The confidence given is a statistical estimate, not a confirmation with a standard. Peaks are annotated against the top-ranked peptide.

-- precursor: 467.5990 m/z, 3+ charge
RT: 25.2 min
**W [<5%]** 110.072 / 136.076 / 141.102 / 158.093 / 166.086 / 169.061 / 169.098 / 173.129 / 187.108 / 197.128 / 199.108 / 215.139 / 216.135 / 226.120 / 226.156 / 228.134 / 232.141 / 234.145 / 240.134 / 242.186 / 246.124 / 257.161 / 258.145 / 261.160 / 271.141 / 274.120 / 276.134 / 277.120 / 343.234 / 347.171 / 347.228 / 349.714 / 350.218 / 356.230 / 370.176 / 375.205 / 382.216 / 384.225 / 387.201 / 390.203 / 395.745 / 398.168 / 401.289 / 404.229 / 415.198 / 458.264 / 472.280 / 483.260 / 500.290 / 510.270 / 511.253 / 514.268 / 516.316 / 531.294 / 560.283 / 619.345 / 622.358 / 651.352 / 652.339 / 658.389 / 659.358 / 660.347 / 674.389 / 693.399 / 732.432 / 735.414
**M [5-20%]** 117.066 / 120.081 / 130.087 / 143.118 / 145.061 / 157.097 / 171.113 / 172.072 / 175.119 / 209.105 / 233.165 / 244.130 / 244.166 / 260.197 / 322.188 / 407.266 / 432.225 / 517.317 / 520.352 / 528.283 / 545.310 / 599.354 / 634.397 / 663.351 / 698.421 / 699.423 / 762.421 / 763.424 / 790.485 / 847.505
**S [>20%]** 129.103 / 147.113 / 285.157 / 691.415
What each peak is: y1 +K 147.113 | y2 +P 244.166 | y3 +V 343.234 | y4 +E 472.280 | y5 +F 619.345 | y6 +L 732.432 | y10(3+) 382.216 | b2 +QK 257.161 | b4 +EP 483.260 | y1-H2O 129.103 | y1-NH3 130.087 | y2-H2O 226.156 | b2-NH3 240.134 | b6-H2O 651.352 | b6-NH3 652.339 | imm. F 120.081
Rank 1: QKEPSVLFEVPK (very likely)
PTMs: none
Monoisotopic mass: 1399.7711 Da
Share of listed intensity explained: 19%
From protein: Synaptotagmin-like protein 4 (SYTL4, Q96C24)
Protein positions: 176-187
Species: Homo sapiens
Residues whose order the peaks leave open: Q1-K2, E3-P4, S5-V6

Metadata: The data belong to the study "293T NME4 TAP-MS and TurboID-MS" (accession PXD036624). The origin of the sample is Homo sapiens. Proteolysis: trypsin. Fragmentation by HCD; spectra measured on Q Exactive HF.